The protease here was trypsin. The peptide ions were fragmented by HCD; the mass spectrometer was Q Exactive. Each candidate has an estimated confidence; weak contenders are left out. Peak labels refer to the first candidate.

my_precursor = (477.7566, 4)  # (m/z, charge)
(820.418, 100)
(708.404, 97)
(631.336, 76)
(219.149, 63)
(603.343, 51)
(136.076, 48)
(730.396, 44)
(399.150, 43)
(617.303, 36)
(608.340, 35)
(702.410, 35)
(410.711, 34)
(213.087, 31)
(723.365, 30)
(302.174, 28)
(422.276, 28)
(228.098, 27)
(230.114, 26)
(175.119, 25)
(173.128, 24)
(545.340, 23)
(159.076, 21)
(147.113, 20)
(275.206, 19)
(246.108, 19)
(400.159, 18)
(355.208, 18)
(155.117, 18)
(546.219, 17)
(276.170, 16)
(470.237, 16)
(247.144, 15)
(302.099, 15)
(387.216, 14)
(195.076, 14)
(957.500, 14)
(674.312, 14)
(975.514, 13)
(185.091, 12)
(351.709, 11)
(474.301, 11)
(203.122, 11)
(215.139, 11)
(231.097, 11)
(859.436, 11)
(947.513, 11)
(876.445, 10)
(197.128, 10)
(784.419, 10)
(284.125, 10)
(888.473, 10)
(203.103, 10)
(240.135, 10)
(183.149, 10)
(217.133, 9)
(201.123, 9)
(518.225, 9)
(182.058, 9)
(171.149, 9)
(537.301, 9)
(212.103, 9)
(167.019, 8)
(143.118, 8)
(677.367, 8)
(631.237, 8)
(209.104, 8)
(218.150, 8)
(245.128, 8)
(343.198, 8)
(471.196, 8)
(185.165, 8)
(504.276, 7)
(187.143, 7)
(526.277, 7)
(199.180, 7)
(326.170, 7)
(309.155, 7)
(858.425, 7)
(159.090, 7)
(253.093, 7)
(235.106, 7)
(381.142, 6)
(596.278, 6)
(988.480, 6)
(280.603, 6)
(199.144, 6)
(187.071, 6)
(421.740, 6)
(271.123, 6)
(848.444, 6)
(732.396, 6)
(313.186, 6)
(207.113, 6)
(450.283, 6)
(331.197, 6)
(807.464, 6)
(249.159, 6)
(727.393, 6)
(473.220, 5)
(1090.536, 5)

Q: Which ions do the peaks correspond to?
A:
y1 147.113
a2 203.122
internal-TGS-H2O 228.098
internal-TGS 246.108
y2 275.206
internal-PDA 284.125
internal-DAD 302.099
internal-IPD 326.170
b3 387.216
internal-PDAD 399.150
y7 2+ 410.711
y3 422.276
y4 537.301
internal-PDADF 546.219
a5 603.343
y5 608.340
b5 631.336
internal-PDADFK 674.312
y6 723.365
y7 820.418
b8 888.473
a9 947.513
b9-H2O 957.500
b9 975.514

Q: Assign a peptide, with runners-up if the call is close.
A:
- VMRPFVTGSIPDADFKK (prob. 99%)

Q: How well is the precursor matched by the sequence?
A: Calculated m/z 477.7567 implies an error of -0.1 ppm.